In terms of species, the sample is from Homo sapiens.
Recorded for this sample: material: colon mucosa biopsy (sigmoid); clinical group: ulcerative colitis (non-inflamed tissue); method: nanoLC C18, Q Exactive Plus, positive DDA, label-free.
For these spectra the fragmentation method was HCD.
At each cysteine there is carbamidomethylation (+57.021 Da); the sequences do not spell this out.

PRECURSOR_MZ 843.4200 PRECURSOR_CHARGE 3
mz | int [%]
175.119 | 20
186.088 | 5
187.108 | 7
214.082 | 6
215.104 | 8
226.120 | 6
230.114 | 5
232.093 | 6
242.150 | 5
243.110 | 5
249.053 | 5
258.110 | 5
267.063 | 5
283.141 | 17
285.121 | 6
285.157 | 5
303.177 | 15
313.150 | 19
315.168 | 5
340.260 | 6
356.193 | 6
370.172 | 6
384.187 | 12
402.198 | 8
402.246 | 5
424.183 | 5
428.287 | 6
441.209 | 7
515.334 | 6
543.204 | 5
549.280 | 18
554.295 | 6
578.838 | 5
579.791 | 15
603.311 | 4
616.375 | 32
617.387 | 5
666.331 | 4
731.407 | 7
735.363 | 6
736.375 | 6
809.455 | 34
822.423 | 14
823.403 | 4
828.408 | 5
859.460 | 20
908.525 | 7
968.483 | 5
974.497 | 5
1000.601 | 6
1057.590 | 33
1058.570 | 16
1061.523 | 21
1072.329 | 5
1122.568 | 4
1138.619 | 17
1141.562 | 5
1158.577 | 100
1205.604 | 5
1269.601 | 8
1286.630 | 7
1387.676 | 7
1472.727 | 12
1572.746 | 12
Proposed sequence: SGSVAPANSALGQTQPSDQDTLVQR picked at isotope +1
Confidence: probable, 90%
Modified residues: none
Molecular formula: C103H171N33O41
Theoretical neutral mass: 2526.2310 Da
Bond coverage: 15 of 24
Source protein: PDZ and LIM domain protein 5 (PDLIM5, Q96HC4)
Protein positions: 383-407
Measured neutral mass: 2527.238 Da (M+1 peak)
Stretches of unproven order: S1-S3, V4-A5, P6-L11, G12-Q13
Fragment ions: [(175.119, "y1"), (303.177, "y2"), (402.246, "y3"), (515.334, "y4"), (616.375, "y5"), (731.407, "y6"), (859.460, "y7"), (974.497, "y8"), (1061.523, "y9"), (1158.577, "y10"), (579.791, "y10(2+)"), (1286.630, "y11"), (1387.676, "y12"), (1572.746, "y14"), (232.093, "b3"), (402.198, "b5"), (1141.562, "y10-17"), (1269.601, "y11-17"), (214.082, "b3-18"), (313.150, "b4-18"), (384.187, "b5-18"), (666.331, "b8-18"), (1122.568, "b13-18"), (186.088, "int(AN)"), (187.108, "int(SV)"), (226.120, "int(QP)"), (230.114, "int(QT)"), (242.150, "int(ALG)"), (283.141, "int(PAN)"), (315.168, "int(GSVA)"), (370.172, "int(PANS)"), (441.209, "int(PANSA)"), (543.204, "int(PSDQD)"), (554.295, "int(PANSAL)")]